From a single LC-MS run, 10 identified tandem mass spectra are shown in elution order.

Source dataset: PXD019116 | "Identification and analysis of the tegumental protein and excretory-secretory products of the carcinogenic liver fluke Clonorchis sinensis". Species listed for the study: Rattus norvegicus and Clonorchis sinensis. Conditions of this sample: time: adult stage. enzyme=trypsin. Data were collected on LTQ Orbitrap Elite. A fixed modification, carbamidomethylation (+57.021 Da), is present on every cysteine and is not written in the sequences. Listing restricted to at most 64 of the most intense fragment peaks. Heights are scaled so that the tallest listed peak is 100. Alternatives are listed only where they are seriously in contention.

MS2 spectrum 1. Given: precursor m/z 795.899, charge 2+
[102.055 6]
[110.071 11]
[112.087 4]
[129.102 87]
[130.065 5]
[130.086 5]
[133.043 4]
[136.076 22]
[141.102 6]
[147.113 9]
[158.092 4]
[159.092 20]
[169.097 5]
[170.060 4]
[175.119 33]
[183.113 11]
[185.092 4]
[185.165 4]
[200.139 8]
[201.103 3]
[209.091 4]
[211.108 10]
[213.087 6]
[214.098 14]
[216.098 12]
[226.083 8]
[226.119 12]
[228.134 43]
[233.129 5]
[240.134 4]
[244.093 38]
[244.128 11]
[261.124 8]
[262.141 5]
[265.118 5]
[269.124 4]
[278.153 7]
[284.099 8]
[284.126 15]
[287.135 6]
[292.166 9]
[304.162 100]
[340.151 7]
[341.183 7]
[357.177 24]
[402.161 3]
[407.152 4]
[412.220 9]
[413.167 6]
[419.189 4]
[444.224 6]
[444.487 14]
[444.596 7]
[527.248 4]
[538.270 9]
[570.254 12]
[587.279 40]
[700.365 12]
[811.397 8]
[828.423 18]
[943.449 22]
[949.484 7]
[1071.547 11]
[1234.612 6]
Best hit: INEYKDQLPADER (firm)
Bonds covered: 10 of 12
Neutral mass: 1589.783 Da
Fragment annotation: 175.119 = y1 | 304.162 = y2 | 419.189 = y3 | 587.279 = y5 | 700.365 = y6 | 828.423 = y7 | 943.449 = y8 | 1071.547 = y9 | 1234.612 = y10 | 228.134 = b2 | 357.177 = b3 | 158.092 = y1-NH3 | 287.135 = y2-NH3 | 402.161 = y3-NH3 | 570.254 = y5-NH3 | 811.397 = y7-NH3 | 211.108 = b2-NH3 | 340.151 = b3-NH3 | 200.139 = a2 | 141.102 = int. PA-CO | 169.097 = int. PA | 216.098 = int. NE-CO | 226.083 = int. NE-H2O | 244.093 = int. NE | 244.128 = int. KD | 284.126 = int. PAD | 292.166 = int. YK | 413.167 = int. PADE | 102.055 = imm(E) | 112.087 = imm(R-NH3) | 136.076 = imm(Y)

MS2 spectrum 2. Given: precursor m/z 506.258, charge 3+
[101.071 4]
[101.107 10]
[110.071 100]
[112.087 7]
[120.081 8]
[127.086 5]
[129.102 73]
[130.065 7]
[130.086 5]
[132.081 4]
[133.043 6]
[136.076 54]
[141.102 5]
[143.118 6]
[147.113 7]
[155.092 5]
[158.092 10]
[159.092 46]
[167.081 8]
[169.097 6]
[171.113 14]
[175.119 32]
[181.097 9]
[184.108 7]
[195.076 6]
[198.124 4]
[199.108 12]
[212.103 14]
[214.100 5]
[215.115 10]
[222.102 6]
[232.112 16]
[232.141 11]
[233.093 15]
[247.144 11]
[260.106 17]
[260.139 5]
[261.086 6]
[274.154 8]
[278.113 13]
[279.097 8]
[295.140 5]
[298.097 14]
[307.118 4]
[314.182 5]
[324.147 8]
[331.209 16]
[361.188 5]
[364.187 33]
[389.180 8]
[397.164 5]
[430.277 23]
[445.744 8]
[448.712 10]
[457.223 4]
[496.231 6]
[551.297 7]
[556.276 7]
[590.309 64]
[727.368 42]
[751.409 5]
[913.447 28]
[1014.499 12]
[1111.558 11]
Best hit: KYNPTWHCVVGR (firm)
Bonds covered: 9 of 11
Neutral mass: 1515.752 Da
Fragment annotation: 175.119 = y1 | 232.141 = y2 | 331.209 = y3 | 430.277 = y4 | 590.309 = y5 | 727.368 = y6 | 364.187 = y6++ | 913.447 = y7 | 457.223 = y7++ | 1014.499 = y8 | 1111.558 = y9 | 556.276 = y9++ | 158.092 = y1-NH3 | 215.115 = y2-NH3 | 314.182 = y3-NH3 | 448.712 = y7-NH3++ | 274.154 = b2-H2O | 389.180 = b3-NH3 | 101.107 = a1 | 171.113 = int. PT-CO | 181.097 = int. PT-H2O | 184.108 = int. NP-CO | 199.108 = int. PT | 212.103 = int. NP | 232.112 = int. CV-CO | 260.106 = int. CV | 278.113 = int. YN | 298.097 = int. HC | 324.147 = int. WH | 397.164 = int. HCV | 496.231 = int. HCVV | 110.071 = imm(H) | 112.087 = imm(R-NH3) | 133.043 = imm(C(cam)) | 136.076 = imm(Y) | 159.092 = imm(W)

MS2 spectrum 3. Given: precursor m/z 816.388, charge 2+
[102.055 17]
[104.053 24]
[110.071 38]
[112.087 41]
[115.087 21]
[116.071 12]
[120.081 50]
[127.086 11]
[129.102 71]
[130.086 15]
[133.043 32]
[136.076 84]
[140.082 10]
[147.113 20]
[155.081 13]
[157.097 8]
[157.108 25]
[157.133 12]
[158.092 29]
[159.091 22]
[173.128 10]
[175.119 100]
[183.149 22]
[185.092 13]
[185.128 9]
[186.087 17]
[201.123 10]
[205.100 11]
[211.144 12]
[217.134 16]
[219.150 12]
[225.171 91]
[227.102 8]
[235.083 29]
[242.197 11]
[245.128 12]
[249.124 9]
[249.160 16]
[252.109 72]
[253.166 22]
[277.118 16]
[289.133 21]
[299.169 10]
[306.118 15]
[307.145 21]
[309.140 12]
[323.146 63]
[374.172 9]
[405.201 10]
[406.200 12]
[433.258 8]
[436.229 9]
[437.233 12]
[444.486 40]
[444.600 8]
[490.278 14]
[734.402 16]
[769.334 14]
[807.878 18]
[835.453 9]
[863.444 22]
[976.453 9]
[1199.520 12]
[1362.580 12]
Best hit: RLYGPFECTTTMR (firm)
Bonds covered: 6 of 12
Neutral mass: 1630.761 Da
Fragment annotation: 175.119 = y1 | 769.334 = y6 | 1199.520 = y10 | 1362.580 = y11 | 433.258 = b3 | 490.278 = b4 | 734.402 = b6 | 863.444 = b7 | 157.108 = y1-H2O | 158.092 = y1-NH3 | 289.133 = y2-NH3 | 253.166 = b2-NH3 | 242.197 = a2 | 835.453 = a7 | 807.878 = precursor-NH3++ | 374.172 = int. PFE | 102.055 = imm(E) | 104.053 = imm(M) | 112.087 = imm(R-NH3) | 120.081 = imm(F) | 133.043 = imm(C(cam)) | 136.076 = imm(Y)

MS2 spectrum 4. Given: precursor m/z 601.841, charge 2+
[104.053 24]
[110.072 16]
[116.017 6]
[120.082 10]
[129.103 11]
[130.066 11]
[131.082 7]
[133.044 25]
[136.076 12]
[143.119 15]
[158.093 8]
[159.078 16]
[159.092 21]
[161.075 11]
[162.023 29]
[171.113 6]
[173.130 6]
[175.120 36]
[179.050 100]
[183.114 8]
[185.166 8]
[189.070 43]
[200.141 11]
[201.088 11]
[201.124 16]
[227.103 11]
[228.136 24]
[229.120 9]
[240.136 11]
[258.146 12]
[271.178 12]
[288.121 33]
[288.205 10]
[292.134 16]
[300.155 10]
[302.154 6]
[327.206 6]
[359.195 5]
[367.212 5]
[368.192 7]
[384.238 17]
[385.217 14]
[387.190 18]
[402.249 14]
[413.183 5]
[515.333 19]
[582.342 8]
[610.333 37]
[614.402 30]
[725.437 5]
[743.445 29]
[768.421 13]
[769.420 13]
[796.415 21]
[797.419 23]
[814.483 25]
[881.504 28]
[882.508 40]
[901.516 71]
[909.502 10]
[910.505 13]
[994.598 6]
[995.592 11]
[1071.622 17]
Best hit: MGISAEVINLR (firm)
Bonds covered: 10 of 10
Neutral mass: 1201.667 Da
Fragment annotation: 175.120 = y1 | 288.205 = y2 | 402.249 = y3 | 515.333 = y4 | 614.402 = y5 | 743.445 = y6 | 814.483 = y7 | 901.516 = y8 | 1071.622 = y10 | 189.070 = b2 | 302.154 = b3 | 158.093 = y1-NH3 | 271.178 = y2-NH3 | 384.238 = y3-H2O | 725.437 = y6-H2O | 161.075 = a2 | 240.136 = int. GIS-H2O | 258.146 = int. GIS | 288.121 = int. SAE | 300.155 = int. AEV | 327.206 = int. VIN | 387.190 = int. SAEV | 104.053 = imm(M)

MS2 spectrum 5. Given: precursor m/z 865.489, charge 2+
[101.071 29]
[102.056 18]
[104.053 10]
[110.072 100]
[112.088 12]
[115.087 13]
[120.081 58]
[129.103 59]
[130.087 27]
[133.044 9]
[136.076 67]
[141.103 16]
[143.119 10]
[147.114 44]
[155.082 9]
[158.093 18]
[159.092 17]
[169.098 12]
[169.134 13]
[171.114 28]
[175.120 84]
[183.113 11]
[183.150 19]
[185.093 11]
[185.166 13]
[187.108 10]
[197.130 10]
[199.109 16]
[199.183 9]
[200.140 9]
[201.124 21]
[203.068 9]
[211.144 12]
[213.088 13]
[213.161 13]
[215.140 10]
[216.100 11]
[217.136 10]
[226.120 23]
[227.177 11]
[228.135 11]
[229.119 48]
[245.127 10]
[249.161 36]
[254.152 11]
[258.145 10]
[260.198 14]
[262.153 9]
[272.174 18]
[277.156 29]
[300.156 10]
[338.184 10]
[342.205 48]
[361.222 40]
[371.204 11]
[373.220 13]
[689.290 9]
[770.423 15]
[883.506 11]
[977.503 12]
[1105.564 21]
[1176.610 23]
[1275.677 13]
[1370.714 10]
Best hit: LDLIVAGAGTGGTATGLSR (good)
Bonds covered: 8 of 18
Neutral mass: 1728.963 Da
Fragment annotation: 175.120 = y1 | 262.153 = y2 | 977.503 = y11 | 1105.564 = y13 | 1176.610 = y14 | 1275.677 = y15 | 229.119 = b2 | 342.205 = b3 | 158.093 = y1-NH3 | 245.127 = y2-NH3 | 201.124 = a2 | 216.100 = int. GTG | 228.135 = int. VAG | 258.145 = int. GLS | 112.088 = imm(R-NH3)

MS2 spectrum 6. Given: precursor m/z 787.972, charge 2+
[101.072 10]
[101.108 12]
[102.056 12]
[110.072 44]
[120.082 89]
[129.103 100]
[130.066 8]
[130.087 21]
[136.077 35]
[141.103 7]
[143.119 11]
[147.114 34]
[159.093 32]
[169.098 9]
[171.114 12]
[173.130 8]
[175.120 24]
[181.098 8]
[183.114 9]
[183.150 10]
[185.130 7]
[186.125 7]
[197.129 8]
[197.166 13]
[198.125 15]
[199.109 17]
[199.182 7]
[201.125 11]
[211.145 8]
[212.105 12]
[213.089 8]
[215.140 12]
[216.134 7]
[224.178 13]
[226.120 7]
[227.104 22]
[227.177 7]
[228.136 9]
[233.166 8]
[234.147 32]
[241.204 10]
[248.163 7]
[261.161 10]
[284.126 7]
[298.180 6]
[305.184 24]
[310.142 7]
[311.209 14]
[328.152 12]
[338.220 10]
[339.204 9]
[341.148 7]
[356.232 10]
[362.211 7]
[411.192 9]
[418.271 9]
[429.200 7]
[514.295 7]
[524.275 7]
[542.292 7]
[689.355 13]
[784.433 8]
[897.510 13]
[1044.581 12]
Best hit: KLNPETTLFIIASK (firm)
Bonds covered: 8 of 13
Neutral mass: 1573.929 Da
Fragment annotation: 147.114 = y1 | 234.147 = y2 | 305.184 = y3 | 418.271 = y4 | 356.232 = b3 | 784.433 = b7 | 897.510 = b8 | 1044.581 = b9 | 129.103 = y1-H2O | 130.087 = y1-NH3 | 216.134 = y2-H2O | 224.178 = b2-H2O | 338.220 = b3-H2O | 339.204 = b3-NH3 | 101.108 = a1 | 310.142 = int. PET-H2O | 328.152 = int. PET | 341.148 = int. NPE | 362.211 = int. TLF | 429.200 = int. PETT | 689.355 = int. PETTLF | 102.056 = imm(E) | 120.082 = imm(F)

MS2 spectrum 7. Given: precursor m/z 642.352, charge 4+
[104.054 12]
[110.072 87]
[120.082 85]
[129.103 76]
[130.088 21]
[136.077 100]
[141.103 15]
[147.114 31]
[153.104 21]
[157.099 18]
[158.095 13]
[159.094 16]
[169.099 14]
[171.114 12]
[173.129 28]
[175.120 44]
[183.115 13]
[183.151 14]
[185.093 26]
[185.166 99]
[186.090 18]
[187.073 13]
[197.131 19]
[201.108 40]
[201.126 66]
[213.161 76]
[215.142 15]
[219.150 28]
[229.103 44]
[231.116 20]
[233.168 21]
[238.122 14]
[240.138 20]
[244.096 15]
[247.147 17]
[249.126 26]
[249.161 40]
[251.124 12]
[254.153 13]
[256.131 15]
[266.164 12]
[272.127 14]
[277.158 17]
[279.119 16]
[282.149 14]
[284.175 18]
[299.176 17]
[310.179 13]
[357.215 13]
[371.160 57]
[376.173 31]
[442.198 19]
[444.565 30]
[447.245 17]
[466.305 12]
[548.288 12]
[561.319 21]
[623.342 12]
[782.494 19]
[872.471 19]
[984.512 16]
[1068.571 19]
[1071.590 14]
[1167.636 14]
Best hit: VIISAPSADAPMFVVGVNHLTYHK (good)
Bonds covered: 7 of 23
Neutral mass: 2565.379 Da
Fragment annotation: 147.114 = y1 | 284.175 = y2 | 447.245 = y3 | 548.288 = y4 | 1068.571 = y9 | 1167.636 = y10 | 213.161 = b2 | 129.103 = y1-H2O | 130.088 = y1-NH3 | 266.164 = y2-H2O | 984.512 = y18-H2O++ | 466.305 = b5-H2O | 185.166 = a2 | 238.122 = int. SAP-H2O | 256.131 = int. SAP | 371.160 = int. PSAD | 376.173 = int. PMF | 442.198 = int. PSADA | 104.054 = imm(M) | 110.072 = imm(H) | 120.082 = imm(F) | 136.077 = imm(Y)

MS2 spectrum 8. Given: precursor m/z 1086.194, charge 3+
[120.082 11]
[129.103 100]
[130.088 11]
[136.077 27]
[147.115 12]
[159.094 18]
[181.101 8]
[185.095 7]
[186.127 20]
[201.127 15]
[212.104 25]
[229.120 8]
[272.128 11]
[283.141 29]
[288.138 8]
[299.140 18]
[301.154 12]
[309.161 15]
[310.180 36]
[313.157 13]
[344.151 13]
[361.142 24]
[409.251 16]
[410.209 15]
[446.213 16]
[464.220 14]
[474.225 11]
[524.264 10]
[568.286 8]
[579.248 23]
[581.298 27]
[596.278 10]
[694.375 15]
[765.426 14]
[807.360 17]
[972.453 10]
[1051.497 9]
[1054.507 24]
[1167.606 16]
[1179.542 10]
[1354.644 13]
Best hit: DGKYDLDFKNPNSPPNTWISSDALGDVYK (good)
Bonds covered: 12 of 28
Neutral mass: 3255.560 Da
Fragment annotation: 147.115 = y1 | 310.180 = y2 | 409.251 = y3 | 581.298 = y5 | 694.375 = y6 | 765.426 = y7 | 1054.507 = y10 | 1167.606 = y11 | 301.154 = b3 | 464.220 = b4 | 579.248 = b5 | 807.360 = b7 | 129.103 = y1-H2O | 130.088 = y1-NH3 | 283.141 = b3-H2O | 446.213 = b4-H2O | 1179.542 = b10-NH3 | 185.095 = int. SP | 186.127 = int. GK | 201.127 = int. IS | 212.104 = int. NP | 229.120 = int. DL | 272.128 = int. GDV | 288.138 = int. TW | 299.140 = int. PNS | 309.161 = int. PPN | 313.157 = int. PNT | 344.151 = int. DLD | 361.142 = int. SSDA | 410.209 = int. PPNT | 120.082 = imm(F) | 136.077 = imm(Y) | 159.094 = imm(W)

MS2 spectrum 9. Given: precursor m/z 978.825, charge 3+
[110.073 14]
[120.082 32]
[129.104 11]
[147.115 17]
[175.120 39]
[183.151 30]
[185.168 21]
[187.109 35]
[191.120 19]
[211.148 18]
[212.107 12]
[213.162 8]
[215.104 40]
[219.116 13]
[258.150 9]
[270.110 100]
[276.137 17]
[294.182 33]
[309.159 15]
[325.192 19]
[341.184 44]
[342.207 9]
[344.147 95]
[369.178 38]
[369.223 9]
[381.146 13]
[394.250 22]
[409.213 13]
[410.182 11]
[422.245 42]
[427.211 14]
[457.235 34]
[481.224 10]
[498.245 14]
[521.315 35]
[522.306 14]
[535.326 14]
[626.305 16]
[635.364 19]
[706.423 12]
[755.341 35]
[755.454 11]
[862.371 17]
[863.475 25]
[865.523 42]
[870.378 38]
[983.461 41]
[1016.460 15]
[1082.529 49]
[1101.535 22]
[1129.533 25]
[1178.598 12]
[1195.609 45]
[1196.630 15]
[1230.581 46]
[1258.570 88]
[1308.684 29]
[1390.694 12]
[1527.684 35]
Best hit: FAGEGDREPGLEPGDVIIVIDEQAHDR (firm)
Bonds covered: 18 of 26
Neutral mass: 2933.453 Da
Fragment annotation: 175.120 = y1 | 427.211 = y3 | 498.245 = y4 | 626.305 = y5 | 755.341 = y6 | 870.378 = y7 | 983.461 = y8 | 1082.529 = y9 | 1195.609 = y10 | 1308.684 = y11 | 1101.535 = y20++ | 219.116 = b2 | 276.137 = b3 | 862.371 = b8 | 1016.460 = b10 | 1129.533 = b11 | 1258.570 = b12 | 1527.684 = b15 | 410.182 = y3-NH3 | 481.224 = y4-NH3 | 369.178 = y6-H2O++ | 1178.598 = y10-NH3 | 191.120 = a2 | 1230.581 = a12 | 185.168 = int. VI-CO | 187.109 = int. DV-CO | 213.162 = int. VI | 215.104 = int. DV | 270.110 = int. PGD | 457.235 = int. VIDE | 110.073 = imm(H) | 120.082 = imm(F)

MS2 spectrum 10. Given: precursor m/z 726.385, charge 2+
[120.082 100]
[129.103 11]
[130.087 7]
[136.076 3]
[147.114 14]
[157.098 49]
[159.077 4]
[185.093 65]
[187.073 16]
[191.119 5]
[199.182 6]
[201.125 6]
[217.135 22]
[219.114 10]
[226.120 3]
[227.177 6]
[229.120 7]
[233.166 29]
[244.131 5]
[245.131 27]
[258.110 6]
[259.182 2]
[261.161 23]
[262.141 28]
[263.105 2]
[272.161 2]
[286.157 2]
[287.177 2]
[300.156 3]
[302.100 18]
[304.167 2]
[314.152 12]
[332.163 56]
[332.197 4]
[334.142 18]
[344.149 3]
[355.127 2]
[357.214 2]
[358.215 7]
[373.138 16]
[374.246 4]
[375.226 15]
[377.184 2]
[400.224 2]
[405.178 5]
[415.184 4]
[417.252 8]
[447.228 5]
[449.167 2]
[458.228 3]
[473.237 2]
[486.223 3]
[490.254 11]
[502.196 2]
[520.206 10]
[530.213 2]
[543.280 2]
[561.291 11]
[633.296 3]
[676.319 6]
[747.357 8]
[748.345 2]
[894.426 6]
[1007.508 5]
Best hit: SPFIIFADADLDK (firm)
Bonds covered: 11 of 12
Neutral mass: 1450.755 Da
Fragment annotation: 147.114 = y1 | 262.141 = y2 | 375.226 = y3 | 490.254 = y4 | 561.291 = y5 | 676.319 = y6 | 747.357 = y7 | 894.426 = y8 | 1007.508 = y9 | 185.093 = b2 | 332.163 = b3 | 129.103 = y1-H2O | 130.087 = y1-NH3 | 244.131 = y2-H2O | 357.214 = y3-H2O | 543.280 = y5-H2O | 314.152 = b3-H2O | 157.098 = a2 | 304.167 = a3 | 159.077 = int. AD-CO | 187.073 = int. AD | 191.119 = int. FA-CO | 199.182 = int. II-CO | 201.125 = int. DL-CO | 217.135 = int. PF-CO | 219.114 = int. FA | 227.177 = int. II | 229.120 = int. DL | 233.166 = int. FI-CO | 245.131 = int. PF | 258.110 = int. ADA | 261.161 = int. FI | 300.156 = int. ADL | 302.100 = int. DAD | 332.197 = int. IFA | 334.142 = int. FAD | 344.149 = int. DLD | 358.215 = int. PFI | 373.138 = int. ADAD | 374.246 = int. FII | 405.178 = int. FADA | 415.184 = int. DADL | 447.228 = int. IFAD | 120.082 = imm(F)